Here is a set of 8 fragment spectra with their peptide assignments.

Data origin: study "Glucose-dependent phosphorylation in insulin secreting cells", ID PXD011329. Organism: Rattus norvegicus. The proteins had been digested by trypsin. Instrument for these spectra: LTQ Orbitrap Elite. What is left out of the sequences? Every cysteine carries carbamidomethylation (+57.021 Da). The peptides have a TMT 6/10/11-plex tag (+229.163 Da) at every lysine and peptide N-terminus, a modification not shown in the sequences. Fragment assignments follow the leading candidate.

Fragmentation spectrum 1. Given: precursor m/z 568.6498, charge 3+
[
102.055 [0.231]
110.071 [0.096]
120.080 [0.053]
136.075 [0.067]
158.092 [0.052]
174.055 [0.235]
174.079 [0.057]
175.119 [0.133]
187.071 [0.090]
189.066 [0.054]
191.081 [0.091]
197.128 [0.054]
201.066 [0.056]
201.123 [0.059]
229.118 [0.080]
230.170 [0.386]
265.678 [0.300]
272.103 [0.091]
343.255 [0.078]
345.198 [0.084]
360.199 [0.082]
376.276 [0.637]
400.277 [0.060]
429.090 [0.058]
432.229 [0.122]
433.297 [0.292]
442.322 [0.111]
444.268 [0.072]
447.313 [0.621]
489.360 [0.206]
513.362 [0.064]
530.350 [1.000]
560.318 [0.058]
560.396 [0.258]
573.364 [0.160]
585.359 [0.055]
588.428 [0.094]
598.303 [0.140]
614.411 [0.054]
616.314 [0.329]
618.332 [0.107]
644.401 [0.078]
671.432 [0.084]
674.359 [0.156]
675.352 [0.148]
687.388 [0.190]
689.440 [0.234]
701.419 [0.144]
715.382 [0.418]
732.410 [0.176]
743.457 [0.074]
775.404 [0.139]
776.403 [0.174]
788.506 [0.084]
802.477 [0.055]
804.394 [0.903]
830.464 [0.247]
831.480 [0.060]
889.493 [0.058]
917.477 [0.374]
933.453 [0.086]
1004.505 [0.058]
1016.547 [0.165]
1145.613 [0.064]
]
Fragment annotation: 102.055 = imm(E) | 158.092 = y1-NH3 | 175.119 = y1 | 230.170 = cleaved tag | 343.255 = b1 | 360.199 = y3 | 442.322 = b2 | 560.318 = y5 | 573.364 = b3 | 644.401 = b4 | 674.359 = y6 | 701.419 = b5 | 775.404 = y7 | 830.464 = b6
Candidates:
* LVMAGEVTNSLGQR (prob. 90%)
Theoretical neutral mass: 1702.9239 Da | Order taken from the database: S10-L11, G12-Q13

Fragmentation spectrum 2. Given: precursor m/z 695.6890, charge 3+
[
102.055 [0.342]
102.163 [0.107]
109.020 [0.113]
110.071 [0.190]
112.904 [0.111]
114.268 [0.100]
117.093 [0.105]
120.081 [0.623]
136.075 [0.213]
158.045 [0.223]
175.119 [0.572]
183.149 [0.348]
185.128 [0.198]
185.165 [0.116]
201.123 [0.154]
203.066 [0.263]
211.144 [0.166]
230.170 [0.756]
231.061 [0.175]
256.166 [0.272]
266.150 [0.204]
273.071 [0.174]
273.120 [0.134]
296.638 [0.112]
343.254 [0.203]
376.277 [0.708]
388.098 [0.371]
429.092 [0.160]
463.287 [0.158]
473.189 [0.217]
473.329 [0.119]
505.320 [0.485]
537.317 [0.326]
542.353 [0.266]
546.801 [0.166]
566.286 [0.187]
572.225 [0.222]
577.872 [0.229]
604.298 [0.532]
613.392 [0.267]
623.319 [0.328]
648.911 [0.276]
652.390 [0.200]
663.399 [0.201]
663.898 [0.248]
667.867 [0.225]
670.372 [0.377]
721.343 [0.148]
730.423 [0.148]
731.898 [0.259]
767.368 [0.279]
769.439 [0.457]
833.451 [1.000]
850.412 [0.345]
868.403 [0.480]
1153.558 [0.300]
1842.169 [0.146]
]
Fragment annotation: 102.055 = imm(E) | 120.081 = imm(F) | 136.075 = imm(Y) | 175.119 = y1 | 230.170 = cleaved tag | 273.120 = y2-NH3 | 604.298 = b3 | 623.319 = y5 | 767.368 = b4 | 833.451 = y7 | 850.412 = b5-H2O | 868.403 = b5 | 1153.558 = b8
Candidates:
* QMDYTVGEVPISFVDR (prob. 90%)
Theoretical neutral mass: 2084.0451 Da | Order taken from the database: Q1-D3, V6-E8, P10-I11, S12-D15

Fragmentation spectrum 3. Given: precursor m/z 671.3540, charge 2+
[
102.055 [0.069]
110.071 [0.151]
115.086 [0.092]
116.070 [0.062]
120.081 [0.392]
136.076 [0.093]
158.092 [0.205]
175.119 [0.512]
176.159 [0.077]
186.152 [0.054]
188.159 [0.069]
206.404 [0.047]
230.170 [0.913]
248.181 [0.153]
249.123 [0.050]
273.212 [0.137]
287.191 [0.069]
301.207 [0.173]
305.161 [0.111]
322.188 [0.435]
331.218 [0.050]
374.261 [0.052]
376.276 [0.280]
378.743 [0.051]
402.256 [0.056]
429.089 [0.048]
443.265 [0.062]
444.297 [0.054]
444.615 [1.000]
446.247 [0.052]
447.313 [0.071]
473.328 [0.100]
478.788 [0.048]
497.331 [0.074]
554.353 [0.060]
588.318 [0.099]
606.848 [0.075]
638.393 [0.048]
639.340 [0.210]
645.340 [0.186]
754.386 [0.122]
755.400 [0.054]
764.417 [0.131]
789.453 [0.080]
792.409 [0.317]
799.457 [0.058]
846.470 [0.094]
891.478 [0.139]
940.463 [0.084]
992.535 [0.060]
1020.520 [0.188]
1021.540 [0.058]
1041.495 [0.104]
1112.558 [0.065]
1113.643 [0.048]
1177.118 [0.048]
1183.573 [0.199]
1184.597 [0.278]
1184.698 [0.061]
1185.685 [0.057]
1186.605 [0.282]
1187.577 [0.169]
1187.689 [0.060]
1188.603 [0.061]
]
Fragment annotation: 102.055 = imm(E) | 120.081 = imm(F) | 158.092 = y1-NH3 | 175.119 = y1 | 230.170 = cleaved tag | 273.212 = a1 | 301.207 = b1 | 305.161 = y2-NH3 | 322.188 = y2 | 374.261 = a2 | 402.256 = b2 | 588.318 = b4 | 645.340 = b5 | 754.386 = y6 | 764.417 = a6 | 792.409 = b6 | 891.478 = b7 | 1020.520 = b8 | 1041.495 = y9
Candidates:
* ATGEGFVEFR (prob. 99%)
Theoretical neutral mass: 1340.6928 Da | Order taken from the database: G3-E4

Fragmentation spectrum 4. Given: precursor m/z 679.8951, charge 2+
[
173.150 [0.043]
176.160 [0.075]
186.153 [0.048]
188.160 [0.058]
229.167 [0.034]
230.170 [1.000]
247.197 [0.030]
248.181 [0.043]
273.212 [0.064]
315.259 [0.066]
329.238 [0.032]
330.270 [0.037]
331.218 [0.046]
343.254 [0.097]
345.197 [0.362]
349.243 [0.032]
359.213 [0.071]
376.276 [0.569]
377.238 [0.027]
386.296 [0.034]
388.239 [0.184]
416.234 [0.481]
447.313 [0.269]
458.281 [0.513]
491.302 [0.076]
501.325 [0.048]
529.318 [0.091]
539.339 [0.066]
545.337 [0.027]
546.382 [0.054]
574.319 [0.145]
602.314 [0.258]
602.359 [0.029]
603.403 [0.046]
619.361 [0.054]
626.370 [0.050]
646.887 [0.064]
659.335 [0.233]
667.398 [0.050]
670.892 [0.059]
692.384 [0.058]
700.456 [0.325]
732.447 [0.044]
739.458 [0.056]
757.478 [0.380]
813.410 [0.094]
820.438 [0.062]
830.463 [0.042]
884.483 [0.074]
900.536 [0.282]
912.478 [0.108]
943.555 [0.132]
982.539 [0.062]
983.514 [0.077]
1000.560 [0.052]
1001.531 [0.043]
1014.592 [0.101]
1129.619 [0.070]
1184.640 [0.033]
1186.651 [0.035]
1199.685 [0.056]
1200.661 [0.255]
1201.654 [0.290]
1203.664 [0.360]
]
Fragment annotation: 230.170 = cleaved tag | 345.197 = b1 | 376.276 = y1 | 388.239 = a2 | 416.234 = b2 | 447.313 = y2 | 546.382 = y3 | 574.319 = a3 | 602.314 = b3 | 603.403 = y4 | 659.335 = b4 | 670.892 = prec-H2O^2 | 700.456 = y5 | 757.478 = y6 | 813.410 = b6 | 884.483 = a7 | 912.478 = b7 | 943.555 = y7 | 983.514 = b8 | 1014.592 = y8
Candidates:
* DAWGPGVAK (prob. 99%)
Theoretical neutral mass: 1357.7760 Da | Order taken from the database: none

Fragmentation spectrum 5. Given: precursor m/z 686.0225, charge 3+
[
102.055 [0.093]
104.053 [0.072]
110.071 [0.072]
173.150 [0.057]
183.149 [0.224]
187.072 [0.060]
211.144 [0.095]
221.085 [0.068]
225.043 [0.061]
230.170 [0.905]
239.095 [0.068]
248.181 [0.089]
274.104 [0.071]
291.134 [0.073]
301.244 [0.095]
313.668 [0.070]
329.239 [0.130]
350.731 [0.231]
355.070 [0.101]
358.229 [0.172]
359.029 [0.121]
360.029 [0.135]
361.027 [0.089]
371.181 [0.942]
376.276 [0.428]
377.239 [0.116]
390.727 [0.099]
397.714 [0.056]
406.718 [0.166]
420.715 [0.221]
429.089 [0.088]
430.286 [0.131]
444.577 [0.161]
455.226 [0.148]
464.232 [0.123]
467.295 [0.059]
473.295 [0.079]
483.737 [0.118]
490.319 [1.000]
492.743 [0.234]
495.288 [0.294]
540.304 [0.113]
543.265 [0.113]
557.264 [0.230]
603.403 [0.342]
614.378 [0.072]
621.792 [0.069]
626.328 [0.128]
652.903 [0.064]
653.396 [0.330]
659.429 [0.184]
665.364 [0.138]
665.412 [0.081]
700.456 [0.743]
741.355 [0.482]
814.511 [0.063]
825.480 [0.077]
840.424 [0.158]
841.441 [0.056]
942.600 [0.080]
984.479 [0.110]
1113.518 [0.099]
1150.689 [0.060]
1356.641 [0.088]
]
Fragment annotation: 102.055 = imm(E) | 104.053 = imm(M) | 110.071 = imm(H) | 183.149 = PL-CO internal | 187.072 = GE internal | 211.144 = PL internal | 230.170 = cleaved tag | 274.104 = SGE internal | 313.668 = b3^2 | 350.731 = y4^2 | 358.229 = b1 | 371.181 = b4^2 | 376.276 = y1 | 420.715 = b5^2 | 455.226 = b6-H2O^2 | 464.232 = b6^2 | 467.295 = a2 | 473.295 = y2-NH3 | 483.737 = b7-H2O^2 | 490.319 = y2 | 492.743 = b7^2 | 495.288 = b2 | 557.264 = b8^2 | 603.403 = y3 | 626.328 = b3 | 700.456 = y4 | 741.355 = b4 | 840.424 = b5 | 984.479 = b7 | 1113.518 = b8
Candidates:
* QHMDVSGEENPLNK (prob. 99%)
Theoretical neutral mass: 2055.0461 Da | Order taken from the database: E9-N10

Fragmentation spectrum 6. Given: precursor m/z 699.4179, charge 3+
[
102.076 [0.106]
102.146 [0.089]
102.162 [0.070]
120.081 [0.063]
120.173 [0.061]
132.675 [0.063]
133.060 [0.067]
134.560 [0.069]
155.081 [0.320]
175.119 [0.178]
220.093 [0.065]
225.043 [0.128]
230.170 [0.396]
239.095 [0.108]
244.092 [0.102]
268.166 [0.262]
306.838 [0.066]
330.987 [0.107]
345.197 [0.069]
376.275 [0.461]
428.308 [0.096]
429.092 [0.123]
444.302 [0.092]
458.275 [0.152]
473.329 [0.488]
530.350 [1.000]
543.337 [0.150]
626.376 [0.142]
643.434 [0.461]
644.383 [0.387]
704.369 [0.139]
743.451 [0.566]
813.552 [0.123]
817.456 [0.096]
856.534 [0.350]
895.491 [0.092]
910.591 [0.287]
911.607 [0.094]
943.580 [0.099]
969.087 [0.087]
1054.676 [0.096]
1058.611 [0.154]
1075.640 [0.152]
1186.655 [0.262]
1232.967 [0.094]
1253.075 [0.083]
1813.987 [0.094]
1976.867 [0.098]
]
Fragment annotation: 155.081 = PG internal | 230.170 = cleaved tag | 244.092 = DQ internal | 268.166 = PGL internal | 376.275 = y1 | 444.302 = a2 | 473.329 = y2 | 530.350 = y3 | 543.337 = b3 | 626.376 = b4-H2O | 643.434 = y4 | 644.383 = b4 | 743.451 = b5 | 856.534 = b6 | 910.591 = y7 | 1186.655 = b9
Candidates:
* ELATVLSDQPGLLGPK (prob. 99%)
Theoretical neutral mass: 2095.2295 Da | Order taken from the database: E1-A3, S7-Q9, P10-L12

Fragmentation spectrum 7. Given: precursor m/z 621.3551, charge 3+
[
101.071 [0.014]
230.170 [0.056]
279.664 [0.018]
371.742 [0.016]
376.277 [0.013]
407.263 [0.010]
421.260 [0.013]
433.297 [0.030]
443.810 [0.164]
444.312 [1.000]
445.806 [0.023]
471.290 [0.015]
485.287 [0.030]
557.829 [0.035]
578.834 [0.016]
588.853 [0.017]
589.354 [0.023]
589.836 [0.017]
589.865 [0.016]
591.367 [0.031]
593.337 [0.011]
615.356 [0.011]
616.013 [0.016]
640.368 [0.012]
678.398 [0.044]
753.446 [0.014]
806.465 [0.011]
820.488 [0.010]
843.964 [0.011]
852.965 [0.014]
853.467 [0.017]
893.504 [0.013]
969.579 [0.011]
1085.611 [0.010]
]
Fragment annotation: 101.071 = imm(Q) | 230.170 = cleaved tag | 279.664 = b3^2 | 376.277 = y1 | 421.260 = b6^2 | 433.297 = y2 | 485.287 = b7^2 | 591.367 = y4 | 615.356 = prec-H2O^3 | 640.368 = b4-NH3 | 678.398 = y5 | 753.446 = b5-NH3 | 806.465 = y6 | 893.504 = y7 | 969.579 = b7
Candidates:
* GRDVIAQSQSGTGK (prob. 90%)
Theoretical neutral mass: 1861.0423 Da | Order taken from the database: G1-D3, V4-A6, G11-T12

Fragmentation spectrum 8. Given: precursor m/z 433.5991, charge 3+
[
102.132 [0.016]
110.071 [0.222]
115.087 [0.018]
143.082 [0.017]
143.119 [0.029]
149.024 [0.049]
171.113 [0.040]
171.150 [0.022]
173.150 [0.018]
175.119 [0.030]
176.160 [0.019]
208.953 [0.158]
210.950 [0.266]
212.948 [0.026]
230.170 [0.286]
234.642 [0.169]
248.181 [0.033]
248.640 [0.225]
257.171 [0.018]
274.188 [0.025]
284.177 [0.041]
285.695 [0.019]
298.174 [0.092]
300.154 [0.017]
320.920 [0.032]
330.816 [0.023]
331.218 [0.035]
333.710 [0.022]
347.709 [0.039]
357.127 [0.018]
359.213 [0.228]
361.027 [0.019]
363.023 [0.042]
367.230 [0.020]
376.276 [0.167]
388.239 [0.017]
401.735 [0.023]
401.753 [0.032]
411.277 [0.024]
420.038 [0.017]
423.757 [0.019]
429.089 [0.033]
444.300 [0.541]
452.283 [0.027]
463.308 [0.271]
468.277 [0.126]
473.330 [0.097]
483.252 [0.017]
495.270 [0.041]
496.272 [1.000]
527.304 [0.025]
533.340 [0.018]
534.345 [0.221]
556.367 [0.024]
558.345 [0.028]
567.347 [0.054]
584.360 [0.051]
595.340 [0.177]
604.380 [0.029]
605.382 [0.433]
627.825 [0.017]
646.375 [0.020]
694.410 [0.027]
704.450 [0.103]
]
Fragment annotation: 110.071 = imm(H) | 115.087 = AA-CO internal | 143.082 = AA internal | 143.119 = VA-CO internal | 171.113 = VA internal | 230.170 = cleaved tag | 248.640 = b2^2 | 298.174 = b3^2 | 331.218 = a1 | 347.709 = b4^2 | 359.213 = b1 | 376.276 = y1 | 463.308 = y2 | 468.277 = a2 | 496.272 = b2 | 534.345 = y3 | 567.347 = a3 | 595.340 = b3 | 605.382 = y4 | 694.410 = b4 | 704.450 = y5
Candidates:
* EHVVAASK (prob. 99%)
Theoretical neutral mass: 1297.7760 Da | Order taken from the database: none